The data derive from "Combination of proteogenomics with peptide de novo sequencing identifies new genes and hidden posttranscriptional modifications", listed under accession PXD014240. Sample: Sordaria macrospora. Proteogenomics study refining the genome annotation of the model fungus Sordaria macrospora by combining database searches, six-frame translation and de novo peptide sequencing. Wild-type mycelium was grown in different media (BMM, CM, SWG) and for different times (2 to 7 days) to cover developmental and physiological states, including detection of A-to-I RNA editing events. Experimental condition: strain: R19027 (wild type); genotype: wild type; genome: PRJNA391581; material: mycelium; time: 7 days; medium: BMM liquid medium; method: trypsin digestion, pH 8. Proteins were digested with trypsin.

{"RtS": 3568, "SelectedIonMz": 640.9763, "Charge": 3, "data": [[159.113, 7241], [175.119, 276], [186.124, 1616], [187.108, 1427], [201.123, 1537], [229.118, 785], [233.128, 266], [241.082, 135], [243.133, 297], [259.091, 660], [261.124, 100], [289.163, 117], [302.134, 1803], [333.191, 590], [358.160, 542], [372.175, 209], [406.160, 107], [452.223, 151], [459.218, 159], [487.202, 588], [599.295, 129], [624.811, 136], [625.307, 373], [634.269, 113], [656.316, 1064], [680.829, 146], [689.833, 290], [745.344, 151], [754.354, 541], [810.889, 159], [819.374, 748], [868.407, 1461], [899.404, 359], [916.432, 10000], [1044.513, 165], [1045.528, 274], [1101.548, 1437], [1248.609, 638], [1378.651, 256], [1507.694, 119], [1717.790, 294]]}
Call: SVDLEEFGKPYGFYNR (prob. 99%)
Error: +0.9 ppm; Bonds covered: 12 of 15; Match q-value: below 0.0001; Protein: Aminoglycoside phosphotransferase domain-containing protein (SMACR_00446, A0A8S8ZSL1); Location: 150-165; Protein's organism: Sordaria macrospora
Fragment assignments:
mz,ion
916.43,y7
159.11,a2
302.13,b3
186.12,internal-GK
201.12,internal-DL-CO
1101.55,y9
187.11,b2
656.32,y5
229.12,internal-DL
819.37,y6
259.09,internal-EE
1248.61,y10
333.19,internal-FGK
487.20,internal-DLEE
358.16,internal-DLE
899.40,y7-NH3
243.13,internal-LE
1717.79,y14-NH3
175.12,y1
233.13,internal-PY-CO
372.18,internal-LEE
1044.51,y8
452.22,y3
745.34,y12-NH3++
680.83,y11-NH3++
624.81,y10++
241.08,internal-EE-H2O
599.30,y4
289.16,y2
406.16,internal-EEF
261.12,internal-PY